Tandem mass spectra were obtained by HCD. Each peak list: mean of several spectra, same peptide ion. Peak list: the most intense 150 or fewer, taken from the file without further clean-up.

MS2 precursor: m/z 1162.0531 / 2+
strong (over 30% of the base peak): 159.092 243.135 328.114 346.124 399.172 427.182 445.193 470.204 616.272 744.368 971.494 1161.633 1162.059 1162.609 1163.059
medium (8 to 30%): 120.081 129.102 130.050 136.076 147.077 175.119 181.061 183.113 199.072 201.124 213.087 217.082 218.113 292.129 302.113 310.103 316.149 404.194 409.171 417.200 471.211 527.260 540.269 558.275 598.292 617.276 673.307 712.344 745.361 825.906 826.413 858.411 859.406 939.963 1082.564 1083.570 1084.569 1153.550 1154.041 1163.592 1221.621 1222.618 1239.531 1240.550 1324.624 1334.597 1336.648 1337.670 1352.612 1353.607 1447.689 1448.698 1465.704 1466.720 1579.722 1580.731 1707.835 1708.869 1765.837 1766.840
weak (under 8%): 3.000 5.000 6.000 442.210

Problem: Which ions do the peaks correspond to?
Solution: 147.077 y1 +Q, 218.113 y2 +A, 404.194 y3 +W, 616.272 y5 +PD, 744.368 y6 +K, 858.411 y7 +N, 971.494 y8 +L, 1084.569 y9 +I, 1221.621 y10 +H, 1336.648 y11 +D, 825.906 y13^2+ +WQ, 1765.837 y14 +D, 939.963 y15^2+ +I, 217.082 b2 +ES, 346.124 b3 +E, 445.193 b4 +V, 558.275 b5 +I, 673.307 b6 +D, 1239.531 b10, 1352.612 b11 +I, 1465.704 b12 +L, 1579.722 b13 +N, 1707.835 b14 +K, 130.050 y1-NH3, 199.072 b2-H2O, 328.114 b3-H2O, 427.182 b4-H2O, 540.269 b5-H2O, 1334.597 b11-H2O, 1447.689 b12-H2O, 417.200 a4, 1324.624 a11, 1153.550 parent-NH3^2+, 1162.059 parent^2+, 213.087 int. PD, 302.113 int. DW, 316.149 int. SEV, 399.172 int. PDW, 470.204 int. PDWA, 527.260 int. KPDW, 159.092 imm W, 471.211 int. PDWA M+1, 617.276 y5 M+1, 745.361 y6 M+1, 826.413 y13^2+ M+1, 859.406 y7 M+1, 1154.041 parent-NH3^2+ M+1, 1222.618 y10 M+1, 1240.550 b10 M+1, 1337.670 y11 M+1, 1353.607 b11 M+1, 1448.698 b12-H2O M+1, 1466.720 b12 M+1, 1580.731 b13 M+1, 1766.840 y14 M+1

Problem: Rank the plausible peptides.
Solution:
- ESEVIDWQDHILNKPDWAQ [confident]

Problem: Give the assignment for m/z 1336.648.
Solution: The peak at m/z 1336.648 is the ion y11, which here means the last 11 residues (DHILNKPDWAQ), charge 1+.

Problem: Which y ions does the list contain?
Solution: y1, y2, y3, y5, y6, y7, y8, y9, y10, y11, y13, y14 and y15.

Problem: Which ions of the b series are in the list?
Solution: b2, b3, b4, b5, b6, b10, b11, b12, b13 and b14.